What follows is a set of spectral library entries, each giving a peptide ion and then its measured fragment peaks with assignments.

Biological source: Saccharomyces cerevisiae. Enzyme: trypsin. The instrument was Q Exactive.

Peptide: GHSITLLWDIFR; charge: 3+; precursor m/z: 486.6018
109.0761 / 4
110.0711 / 7 imm. H
113.0596 / 5
115.0750 / 4
115.0867 / 6
120.0807 / 40 imm. F
123.0414 / 47
123.0799 / 5
129.1020 / 6
130.0646 / 6
130.0859 / 4
132.0804 / 14
133.0858 / 12
136.0756 / 7
137.0569 / 50
141.1020 / 5
147.1120 / 7
157.1330 / 5
159.0911 / 74 imm. W
170.0595 / 22
175.1182 / 28 y_1
187.1432 / 6 int. IT-CO
193.0840 / 4
195.0868 / 7 b_2
197.0779 / 30
199.1791 / 6
207.0979 / 4
209.0779 / 100
215.1373 / 6 int. IT
223.0928 / 24
237.1091 / 6
251.1250 / 6
260.1961 / 13
265.1048 / 5
282.1185 / 6 b_3
283.1137 / 29
297.1304 / 39
302.1125 / 6 int. WD
305.1602 / 8 y_2-NH3
322.1854 / 19 y_2
323.1470 / 4
325.1244 / 5
357.1516 / 29
360.1787 / 14 y_5-NH3++
373.2794 / 5
377.1914 / 6 b_4-H2O
395.2019 / 5 b_4
413.1772 / 6
435.2718 / 46 y_3
478.2410 / 24 b_5-H2O
496.2510 / 17 b_5
514.2862 / 5
550.2954 / 77 y_4
563.3259 / 5
573.3113 / 7
581.3397 / 5 a_6
589.3532 / 7
591.3228 / 31 b_6-H2O
609.3385 / 27 b_6
610.3333 / 7
660.3906 / 30
704.4064 / 7 b_7-H2O
736.3768 / 76 y_5
773.4865 / 11
Chance of being right: 99%